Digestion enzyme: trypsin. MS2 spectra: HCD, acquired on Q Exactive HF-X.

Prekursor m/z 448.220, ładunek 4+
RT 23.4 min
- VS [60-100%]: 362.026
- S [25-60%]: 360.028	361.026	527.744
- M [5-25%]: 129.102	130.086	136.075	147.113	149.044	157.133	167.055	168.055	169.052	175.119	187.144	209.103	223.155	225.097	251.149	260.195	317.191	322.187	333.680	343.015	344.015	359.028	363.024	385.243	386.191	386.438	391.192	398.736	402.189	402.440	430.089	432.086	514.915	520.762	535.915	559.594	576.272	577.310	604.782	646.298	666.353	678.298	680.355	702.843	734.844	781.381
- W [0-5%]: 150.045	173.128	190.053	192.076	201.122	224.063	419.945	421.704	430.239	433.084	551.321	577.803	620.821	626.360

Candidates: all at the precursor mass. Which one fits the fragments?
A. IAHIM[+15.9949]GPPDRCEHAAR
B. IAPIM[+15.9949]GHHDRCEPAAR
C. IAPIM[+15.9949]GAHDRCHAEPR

A (IAHIM[+15.9949]GPPDRCEHAAR). Looking at matched b and y ions, we get 11 for A, 6 for B and 3 for C.

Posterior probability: 99%
Assigned peaks: 527.744 = y9 2+, 604.782 = y11 2+, 175.119 = y1, 322.187 = b3, 646.298 = y12-CH4SO 2+, 402.189 = y14 4+, 317.191 = y3, 702.843 = y13-CH4SO 2+, 402.440 = y14 4+ M+1, 678.298 = y12 2+, 535.915 = y14 3+, 157.133 = a2, 559.594 = y15 3+, 734.844 = y13 2+, 576.272 = y10 2+, 419.945 = y15 4+, 421.704 = y7 2+